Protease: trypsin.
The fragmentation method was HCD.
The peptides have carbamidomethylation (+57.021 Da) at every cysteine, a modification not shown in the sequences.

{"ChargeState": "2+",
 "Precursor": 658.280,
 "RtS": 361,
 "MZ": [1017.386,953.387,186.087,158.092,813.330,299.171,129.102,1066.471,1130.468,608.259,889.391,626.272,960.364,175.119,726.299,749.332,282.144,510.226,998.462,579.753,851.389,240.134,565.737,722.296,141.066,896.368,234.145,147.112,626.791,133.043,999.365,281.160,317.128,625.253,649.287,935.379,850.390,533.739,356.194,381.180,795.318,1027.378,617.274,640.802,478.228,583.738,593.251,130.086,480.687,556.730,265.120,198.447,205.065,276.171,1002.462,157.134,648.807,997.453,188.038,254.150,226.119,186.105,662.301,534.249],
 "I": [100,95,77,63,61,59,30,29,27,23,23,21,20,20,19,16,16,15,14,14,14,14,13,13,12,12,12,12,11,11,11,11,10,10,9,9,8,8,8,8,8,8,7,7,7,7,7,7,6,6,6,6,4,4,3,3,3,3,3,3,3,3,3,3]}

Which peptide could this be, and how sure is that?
{"NALGM[+15.9949]STDEM[+15.9949]SK": "firm, 99%"}

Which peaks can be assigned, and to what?
129.102	y1-H2O
130.086	y1-NH3
147.112	y1
158.092	a2
186.087	b2
205.065	GM[+15.9949] internal
234.145	y2
281.160	b3-H2O
282.144	b3-NH3
299.171	b3
356.194	b4
381.180	y3
480.687	y8^2
510.226	y4
533.739	y10-CH4SO^2
556.730	y10-H2O^2
565.737	y10^2
625.253	y5
662.301	y6-CH4SO
726.299	y6
749.332	y7-CH4SO
795.318	y7-H2O
813.330	y7
896.368	y8-CH4SO
935.379	b9
953.387	y9-CH4SO
960.364	y8
999.365	y9-H2O
1017.386	y9
1066.471	y10-CH4SO
1130.468	y10

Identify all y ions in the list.
y1, y2, y3, y4, y5, y6, y7, y8, y9 and y10.